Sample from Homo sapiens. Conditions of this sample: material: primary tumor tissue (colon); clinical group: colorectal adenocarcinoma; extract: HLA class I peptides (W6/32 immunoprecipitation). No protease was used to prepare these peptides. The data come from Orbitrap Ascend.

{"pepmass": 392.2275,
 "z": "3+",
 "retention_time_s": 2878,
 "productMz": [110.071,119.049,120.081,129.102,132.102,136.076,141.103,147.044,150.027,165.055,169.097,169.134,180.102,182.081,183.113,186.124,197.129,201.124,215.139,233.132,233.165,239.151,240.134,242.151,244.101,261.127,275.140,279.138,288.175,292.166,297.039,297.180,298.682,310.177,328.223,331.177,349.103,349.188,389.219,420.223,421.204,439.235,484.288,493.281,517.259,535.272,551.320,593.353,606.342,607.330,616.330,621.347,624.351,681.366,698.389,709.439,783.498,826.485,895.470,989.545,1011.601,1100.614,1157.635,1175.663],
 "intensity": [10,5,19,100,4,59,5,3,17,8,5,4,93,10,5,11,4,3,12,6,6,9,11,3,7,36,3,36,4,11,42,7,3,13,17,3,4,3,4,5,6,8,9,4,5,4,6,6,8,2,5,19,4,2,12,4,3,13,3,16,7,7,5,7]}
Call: GKYKFLQKY
Reliability: confident, 99%
Formula: C58H87N13O13
Monoisotopic mass: 1173.6546 Da
Precursor error: +5.1 ppm
Bond coverage: 6 of 8
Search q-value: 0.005
Protein: Microfibrillar-associated protein 1 (MFAP1, P55081)
Position in protein: 333-341
Protein's organism: Homo sapiens
Observed mass: 1173.661 Da
Fragment assignments: immonium F 120.081; immonium Y 136.076; b2-17 169.097; y1 182.081; b2 186.124; y2-18 292.166; y2 310.177; b3-18 331.177; b3 349.188; int(FLQ) 389.219; y3-18 420.223; int(YKF) 439.235; y4 551.320; b5-18 606.342; b5-17 607.330; b5 624.351; y5-17 681.366; y5 698.389; y6 826.485; y7 989.545; y8-17 1100.614